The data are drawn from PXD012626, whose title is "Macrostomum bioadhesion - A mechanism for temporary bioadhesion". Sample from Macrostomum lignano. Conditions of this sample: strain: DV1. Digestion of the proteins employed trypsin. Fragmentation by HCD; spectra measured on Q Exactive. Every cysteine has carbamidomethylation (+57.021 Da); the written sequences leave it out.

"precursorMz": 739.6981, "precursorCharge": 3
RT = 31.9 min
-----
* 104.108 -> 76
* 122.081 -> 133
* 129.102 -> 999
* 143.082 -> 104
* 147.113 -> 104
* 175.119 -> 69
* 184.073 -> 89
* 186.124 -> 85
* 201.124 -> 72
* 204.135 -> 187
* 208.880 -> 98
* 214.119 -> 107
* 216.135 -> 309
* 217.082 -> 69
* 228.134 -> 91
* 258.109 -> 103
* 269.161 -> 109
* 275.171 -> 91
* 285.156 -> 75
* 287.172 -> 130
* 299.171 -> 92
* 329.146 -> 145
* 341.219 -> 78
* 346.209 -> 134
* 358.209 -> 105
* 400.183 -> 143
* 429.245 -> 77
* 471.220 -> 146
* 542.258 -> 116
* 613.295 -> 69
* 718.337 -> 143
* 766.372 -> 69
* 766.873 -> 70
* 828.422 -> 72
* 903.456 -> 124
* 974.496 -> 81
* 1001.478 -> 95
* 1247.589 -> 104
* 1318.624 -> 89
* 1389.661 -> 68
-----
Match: SKAAADAAAAAASDAAGKAEGDAAGK 99%
Modifications: none | Theoretical neutral mass: 2216.0669 Da | Precursor mass error: +2.5 ppm | Share of listed intensity explained: 75% | Measured neutral mass: 2216.072 Da
Annotation: 129.102 (y1-H2O) | 143.082 (internal AA) | 147.113 (y1) | 186.124 (y2-H2O) | 204.135 (y2) | 214.119 (internal AAA) | 216.135 (b2) | 258.109 (internal AAD) | 269.161 (b3-H2O) | 275.171 (y3) | 285.156 (internal AAAA) | 287.172 (b3) | 329.146 (internal AAAD) | 346.209 (y4) | 358.209 (b4) | 429.245 (b5) | 613.295 (b15-H2O^2+) | 718.337 (y8) | 766.372 (y18^2+) | 766.873 (y18^2+ isotope) | 828.422 (b10) | 903.456 (y10) | 974.496 (y11) | 1001.478 (y24^2+) | 1247.589 (y14) | 1318.624 (y15) | 1389.661 (y16)